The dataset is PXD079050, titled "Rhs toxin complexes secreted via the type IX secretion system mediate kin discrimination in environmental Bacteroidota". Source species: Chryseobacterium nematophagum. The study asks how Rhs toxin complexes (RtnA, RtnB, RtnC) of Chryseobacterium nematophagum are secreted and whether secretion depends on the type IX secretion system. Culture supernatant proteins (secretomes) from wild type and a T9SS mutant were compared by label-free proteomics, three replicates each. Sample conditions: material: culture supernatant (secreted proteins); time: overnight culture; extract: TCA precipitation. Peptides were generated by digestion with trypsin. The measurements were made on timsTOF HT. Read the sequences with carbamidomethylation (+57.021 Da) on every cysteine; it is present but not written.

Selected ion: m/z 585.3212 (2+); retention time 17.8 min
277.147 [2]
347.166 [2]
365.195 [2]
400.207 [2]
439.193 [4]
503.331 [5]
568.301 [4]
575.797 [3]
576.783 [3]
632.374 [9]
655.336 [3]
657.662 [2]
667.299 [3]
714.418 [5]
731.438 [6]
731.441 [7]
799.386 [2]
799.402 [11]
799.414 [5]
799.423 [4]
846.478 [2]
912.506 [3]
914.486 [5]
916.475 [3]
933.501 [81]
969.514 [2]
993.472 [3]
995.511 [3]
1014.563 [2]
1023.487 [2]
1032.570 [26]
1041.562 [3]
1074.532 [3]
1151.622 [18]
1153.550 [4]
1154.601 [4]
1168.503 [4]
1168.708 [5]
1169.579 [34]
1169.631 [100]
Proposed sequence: HVSDVELSKR
Confidence: confident
Modified residues: none; Elemental formula: C49H84N16O17; Calculated monoisotopic mass: 1168.6200 Da; Precursor error: +6.7 ppm; Bonds covered: 7 of 9
Peak labels:
y4: 503.331
y5: 632.374
y6: 731.441
y7: 846.478
y8: 933.501
y9: 1032.570
b4: 439.193
b6: 667.299
b9: 995.511
y6-NH3: 714.418
y8-NH3: 916.475
y9-H2O: 1014.563
prec: 1169.631